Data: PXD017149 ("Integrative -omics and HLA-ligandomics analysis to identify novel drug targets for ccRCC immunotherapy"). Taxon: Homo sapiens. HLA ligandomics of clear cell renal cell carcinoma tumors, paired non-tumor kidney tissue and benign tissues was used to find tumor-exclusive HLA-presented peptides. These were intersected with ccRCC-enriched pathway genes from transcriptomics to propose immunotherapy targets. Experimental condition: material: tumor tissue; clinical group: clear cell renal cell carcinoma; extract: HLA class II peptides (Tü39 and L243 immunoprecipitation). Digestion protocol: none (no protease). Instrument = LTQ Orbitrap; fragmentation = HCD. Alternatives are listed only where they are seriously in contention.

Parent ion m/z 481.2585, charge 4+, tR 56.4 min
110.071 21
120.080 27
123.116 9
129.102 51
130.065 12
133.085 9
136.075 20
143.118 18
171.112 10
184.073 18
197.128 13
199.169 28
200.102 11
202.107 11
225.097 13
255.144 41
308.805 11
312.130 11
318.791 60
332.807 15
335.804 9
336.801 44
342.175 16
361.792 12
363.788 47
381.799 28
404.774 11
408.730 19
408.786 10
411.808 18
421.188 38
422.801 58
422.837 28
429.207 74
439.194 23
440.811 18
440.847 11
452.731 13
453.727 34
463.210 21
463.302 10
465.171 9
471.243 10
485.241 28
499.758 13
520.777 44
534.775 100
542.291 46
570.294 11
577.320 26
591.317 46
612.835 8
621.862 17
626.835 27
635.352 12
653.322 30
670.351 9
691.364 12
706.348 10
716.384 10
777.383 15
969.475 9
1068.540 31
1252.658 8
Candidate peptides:
* KYYGTREAVIAQISSHV [very high]
Elemental formula: C86H136N24O26 | Precursor error: -0.5 ppm | Share of listed intensity explained: 35% | Bonds covered: 8 of 16 | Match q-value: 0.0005 | From protein: Disintegrin and metalloproteinase domain-containing protein 10 (ADAM10, O14672) | Location: 234-250 | Residues whose order the peaks leave open: K1-A8, H16-V17
Peak annotations:
- immonium H, 110.07
- immonium Y, 136.08
- y2, 255.14
- internal-SSH, 312.13
- y3, 342.18
- y4, 429.21
- b8++, 485.24
- b9++, 534.78
- y5, 542.29
- b10++, 591.32
- b11++, 626.84
- y6-NH3, 653.32
- y6, 670.35
- b8, 969.48
- b9, 1068.54
- b11, 1252.66